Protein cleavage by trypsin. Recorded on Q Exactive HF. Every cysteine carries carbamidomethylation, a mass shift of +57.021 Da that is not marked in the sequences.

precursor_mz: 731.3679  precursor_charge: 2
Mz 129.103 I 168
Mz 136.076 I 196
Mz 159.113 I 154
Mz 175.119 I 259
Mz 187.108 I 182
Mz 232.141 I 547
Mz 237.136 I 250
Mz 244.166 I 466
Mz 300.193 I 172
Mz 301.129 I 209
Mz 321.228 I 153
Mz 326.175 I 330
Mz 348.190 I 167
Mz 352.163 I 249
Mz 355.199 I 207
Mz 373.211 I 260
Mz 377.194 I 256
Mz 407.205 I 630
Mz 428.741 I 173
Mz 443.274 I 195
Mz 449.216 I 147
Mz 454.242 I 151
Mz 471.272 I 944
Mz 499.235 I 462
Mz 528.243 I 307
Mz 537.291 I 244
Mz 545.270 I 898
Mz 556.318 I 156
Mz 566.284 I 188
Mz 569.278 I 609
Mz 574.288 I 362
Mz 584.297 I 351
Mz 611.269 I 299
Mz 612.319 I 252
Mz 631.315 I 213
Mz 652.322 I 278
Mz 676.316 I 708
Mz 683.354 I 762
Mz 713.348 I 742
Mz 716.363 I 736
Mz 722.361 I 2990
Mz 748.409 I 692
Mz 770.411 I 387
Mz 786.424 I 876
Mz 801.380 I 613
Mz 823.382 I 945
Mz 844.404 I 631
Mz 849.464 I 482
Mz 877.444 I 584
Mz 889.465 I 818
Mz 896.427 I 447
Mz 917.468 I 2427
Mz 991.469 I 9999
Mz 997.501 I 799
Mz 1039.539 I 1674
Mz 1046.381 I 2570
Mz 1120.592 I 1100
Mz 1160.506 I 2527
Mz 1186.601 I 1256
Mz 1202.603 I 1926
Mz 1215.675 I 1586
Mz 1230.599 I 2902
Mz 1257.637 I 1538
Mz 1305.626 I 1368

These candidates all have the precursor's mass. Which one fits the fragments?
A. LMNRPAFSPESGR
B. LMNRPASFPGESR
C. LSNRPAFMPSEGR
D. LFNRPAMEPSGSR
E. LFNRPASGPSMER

The peptide is LSNRPAFMPSEGR (C). b and y ions with a match: 7 for A, 6 for B, 12 for C, 1 for D and 3 for E.

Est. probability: 0.99
Explained peaks:
- y1 +R, 175.119
- y2 +G, 232.141
- y5 +PSE, 545.270
- y6 +M, 676.316
- y7 +F, 823.382
- y9 +PA, 991.469
- y10 2+ +R, 574.288
- y11 2+ +N, 631.315
- b4, 471.272
- b7 +PAF, 786.424
- b8 +M, 917.468
- b11 +PSE, 1230.599
- y5-NH3, 528.243
- b4-NH3, 454.242
- b9-NH3, 997.501
- a4, 443.274
- a11, 1202.603
- p-H2O 2+, 722.361